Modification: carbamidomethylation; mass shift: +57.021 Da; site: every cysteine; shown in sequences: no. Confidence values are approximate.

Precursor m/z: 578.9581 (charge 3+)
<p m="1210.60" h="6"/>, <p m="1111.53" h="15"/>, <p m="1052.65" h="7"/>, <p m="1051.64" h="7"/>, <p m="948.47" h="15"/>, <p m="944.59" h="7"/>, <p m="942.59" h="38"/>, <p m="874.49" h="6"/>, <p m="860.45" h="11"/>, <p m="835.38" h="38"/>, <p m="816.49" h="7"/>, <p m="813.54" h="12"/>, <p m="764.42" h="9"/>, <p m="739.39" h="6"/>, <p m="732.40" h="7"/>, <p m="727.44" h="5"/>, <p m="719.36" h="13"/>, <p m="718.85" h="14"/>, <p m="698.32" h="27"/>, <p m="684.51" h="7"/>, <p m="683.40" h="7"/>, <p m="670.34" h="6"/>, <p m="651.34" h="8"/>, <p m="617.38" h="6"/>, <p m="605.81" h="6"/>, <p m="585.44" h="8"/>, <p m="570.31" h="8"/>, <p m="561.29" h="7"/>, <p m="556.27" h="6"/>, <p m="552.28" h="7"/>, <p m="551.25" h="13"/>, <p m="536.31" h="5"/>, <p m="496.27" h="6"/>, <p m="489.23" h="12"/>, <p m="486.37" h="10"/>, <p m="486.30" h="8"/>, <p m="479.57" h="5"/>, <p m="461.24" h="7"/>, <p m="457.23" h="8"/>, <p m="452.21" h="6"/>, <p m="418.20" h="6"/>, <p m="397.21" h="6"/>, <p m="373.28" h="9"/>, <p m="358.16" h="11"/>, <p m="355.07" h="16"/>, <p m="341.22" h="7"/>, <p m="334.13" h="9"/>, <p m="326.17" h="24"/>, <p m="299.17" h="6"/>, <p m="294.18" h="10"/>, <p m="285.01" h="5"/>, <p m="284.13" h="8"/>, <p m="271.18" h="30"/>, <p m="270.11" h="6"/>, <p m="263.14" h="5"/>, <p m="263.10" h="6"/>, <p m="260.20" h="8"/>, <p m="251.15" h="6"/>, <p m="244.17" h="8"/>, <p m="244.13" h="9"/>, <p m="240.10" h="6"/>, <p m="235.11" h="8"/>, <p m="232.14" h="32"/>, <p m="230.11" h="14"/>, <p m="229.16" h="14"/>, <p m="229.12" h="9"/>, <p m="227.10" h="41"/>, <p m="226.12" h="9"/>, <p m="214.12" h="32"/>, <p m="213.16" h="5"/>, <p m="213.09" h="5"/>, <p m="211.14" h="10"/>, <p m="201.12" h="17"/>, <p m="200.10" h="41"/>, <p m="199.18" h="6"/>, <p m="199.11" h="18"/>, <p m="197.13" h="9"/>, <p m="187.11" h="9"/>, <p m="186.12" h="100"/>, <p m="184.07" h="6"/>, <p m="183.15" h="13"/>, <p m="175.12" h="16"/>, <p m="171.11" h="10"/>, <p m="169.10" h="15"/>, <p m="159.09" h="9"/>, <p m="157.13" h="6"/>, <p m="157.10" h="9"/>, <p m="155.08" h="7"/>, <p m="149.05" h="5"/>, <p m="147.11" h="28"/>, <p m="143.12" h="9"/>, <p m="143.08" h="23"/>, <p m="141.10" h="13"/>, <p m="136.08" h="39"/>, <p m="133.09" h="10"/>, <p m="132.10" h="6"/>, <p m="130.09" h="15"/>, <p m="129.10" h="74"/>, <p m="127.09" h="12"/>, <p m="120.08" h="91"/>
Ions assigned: [(175.12, "y1+"), (232.14, "y2+"), (551.25, "y5+"), (698.32, "y6+"), (835.38, "y7+"), (418.20, "y7++"), (948.47, "y8+"), (1111.53, "y9+"), (556.27, "y9++"), (1210.60, "y10+"), (605.81, "y10++"), (718.85, "y12++"), (143.08, "b2+"), (200.10, "b3+"), (299.17, "b4+"), (271.18, "a4+"), (326.17, "internal-VPE"), (489.23, "internal-HFFG"), (120.08, "imm. F"), (136.08, "imm. Y")]
Possible sequences:
#1 AAGVPEVYIHFFGDGR [0.99]
Monoisotopic mass: 1733.8526 Da; Precursor error: -0.0 ppm; Share of listed intensity explained: 33%; Bonds covered: 11 of 15; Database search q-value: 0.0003; Measured neutral mass: 1733.852 Da; Residues whose order the peaks leave open: P5-E6, F12-D14
Probable co-eluting peptide: NVEEVVLLLK/2 at m/z 578.35, with y1+ 147.11, b2+ 214.12, y2+ 260.20, y3+ 373.28, y5+ 585.44, b6+ 670.34, y7+ 813.54, y8+ 942.59

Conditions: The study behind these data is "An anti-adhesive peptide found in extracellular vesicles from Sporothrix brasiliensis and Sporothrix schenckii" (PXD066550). The origin of the sample is Sporothrix sp. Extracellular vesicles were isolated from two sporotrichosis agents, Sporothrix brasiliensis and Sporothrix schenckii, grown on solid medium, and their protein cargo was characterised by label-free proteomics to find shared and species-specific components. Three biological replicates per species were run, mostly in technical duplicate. The proteins had been digested by trypsin. The fragmentation method was HCD, and the measurements were made on Orbitrap Exploris 480.